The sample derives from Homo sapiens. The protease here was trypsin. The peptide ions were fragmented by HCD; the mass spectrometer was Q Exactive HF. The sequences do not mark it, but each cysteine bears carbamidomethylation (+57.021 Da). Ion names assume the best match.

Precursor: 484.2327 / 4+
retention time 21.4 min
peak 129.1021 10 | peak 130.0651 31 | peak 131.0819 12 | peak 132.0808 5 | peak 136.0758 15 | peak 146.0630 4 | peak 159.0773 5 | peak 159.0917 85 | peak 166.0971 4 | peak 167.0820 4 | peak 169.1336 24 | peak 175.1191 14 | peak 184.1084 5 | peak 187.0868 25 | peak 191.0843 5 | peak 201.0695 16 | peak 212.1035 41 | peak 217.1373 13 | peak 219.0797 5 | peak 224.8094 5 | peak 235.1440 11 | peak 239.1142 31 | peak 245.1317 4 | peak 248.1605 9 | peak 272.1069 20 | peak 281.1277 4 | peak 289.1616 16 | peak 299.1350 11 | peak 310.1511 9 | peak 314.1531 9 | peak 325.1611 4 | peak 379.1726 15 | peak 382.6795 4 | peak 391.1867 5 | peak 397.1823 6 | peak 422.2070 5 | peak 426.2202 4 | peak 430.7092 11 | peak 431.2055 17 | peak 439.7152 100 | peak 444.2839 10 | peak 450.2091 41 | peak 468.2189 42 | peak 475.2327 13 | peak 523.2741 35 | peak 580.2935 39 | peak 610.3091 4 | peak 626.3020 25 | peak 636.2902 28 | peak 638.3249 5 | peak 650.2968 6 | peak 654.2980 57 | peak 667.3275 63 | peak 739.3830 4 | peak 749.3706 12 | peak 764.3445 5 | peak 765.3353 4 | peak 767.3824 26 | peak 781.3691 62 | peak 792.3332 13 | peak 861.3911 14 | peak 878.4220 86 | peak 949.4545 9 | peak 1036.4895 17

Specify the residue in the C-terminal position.
R (arginine).

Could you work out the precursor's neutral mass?
1932.902 Da, the result of (m/z minus 1.00728) times 4.

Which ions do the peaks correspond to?
175.1191 = y1 +R | 289.1616 = y2 +N | 426.2202 = y3 +H | 523.2741 = y4 +P | 580.2935 = y5 +G | 667.3275 = y6 +S | 781.3691 = y7 +N | 391.1867 = y7(2+) | 878.4220 = y8 +P | 439.7152 = y8(2+) | 949.4545 = y9 +A | 475.2327 = y9(2+) | 1036.4895 = y10 +S | 239.1142 = b2 +HT | 310.1511 = b3 +A | 397.1823 = b4 +S | 468.2189 = b5 +A | 654.2980 = b6 +W | 767.3824 = b7 +L | 650.2968 = y6-17 | 325.1611 = y6-18(2+) | 764.3445 = y7-17 | 861.3911 = y8-17 | 430.7092 = y8-18(2+) | 431.2055 = y8-17(2+) | 379.1726 = b4-18 | 450.2091 = b5-18 | 636.2902 = b6-18 | 749.3706 = b7-18 | 626.3020 = a6 | 739.3830 = a7 | 131.0819 = AS-28 internal | 159.0773 = AS internal | 184.1084 = PN-28 internal | 191.0843 = MS-28 internal | 201.0695 = MS-18 internal | 212.1035 = PN internal | 217.1373 = LM-28 internal | 219.0797 = MS internal | 245.1317 = LM internal | 299.1350 = PNS internal | 159.0917 = Imm-W

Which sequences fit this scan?
* HTASAWLMSAPNSGPHNR | 99%